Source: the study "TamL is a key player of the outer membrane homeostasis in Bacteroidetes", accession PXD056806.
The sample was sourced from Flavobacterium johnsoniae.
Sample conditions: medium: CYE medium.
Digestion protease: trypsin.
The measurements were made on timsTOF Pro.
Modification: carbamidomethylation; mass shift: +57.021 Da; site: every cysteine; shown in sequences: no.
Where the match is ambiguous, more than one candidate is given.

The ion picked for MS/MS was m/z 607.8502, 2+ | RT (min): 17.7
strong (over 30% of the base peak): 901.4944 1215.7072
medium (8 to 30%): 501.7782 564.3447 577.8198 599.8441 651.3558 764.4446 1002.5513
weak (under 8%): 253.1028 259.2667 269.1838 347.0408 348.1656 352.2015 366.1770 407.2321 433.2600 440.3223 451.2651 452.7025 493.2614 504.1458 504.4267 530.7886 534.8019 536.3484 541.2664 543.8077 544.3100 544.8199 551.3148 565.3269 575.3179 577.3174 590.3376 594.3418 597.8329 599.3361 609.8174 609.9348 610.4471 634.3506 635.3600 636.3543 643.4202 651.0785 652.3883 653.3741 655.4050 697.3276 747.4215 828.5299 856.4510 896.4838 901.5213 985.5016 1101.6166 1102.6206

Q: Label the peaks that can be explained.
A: 651.3558 (y5) | 764.4446 (y6 +I) | 901.4944 (y7 +H) | 1002.5513 (y8 +T) | 501.7782 (y8++) | 1101.6166 (y9 +V) | 551.3148 (y9++) | 451.2651 (b4) | 564.3447 (b5 +I) | 534.8019 (b9++) | 493.2614 (y8-NH3++) | 433.2600 (b4-H2O) | 747.4215 (b7-H2O) | 599.3361 (p-NH3++) | 1102.6206 (y9 13C)

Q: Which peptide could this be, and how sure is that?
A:
1. IVTHISNFRK [almost certain, 99%]

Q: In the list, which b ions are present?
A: b4, b5 and b9.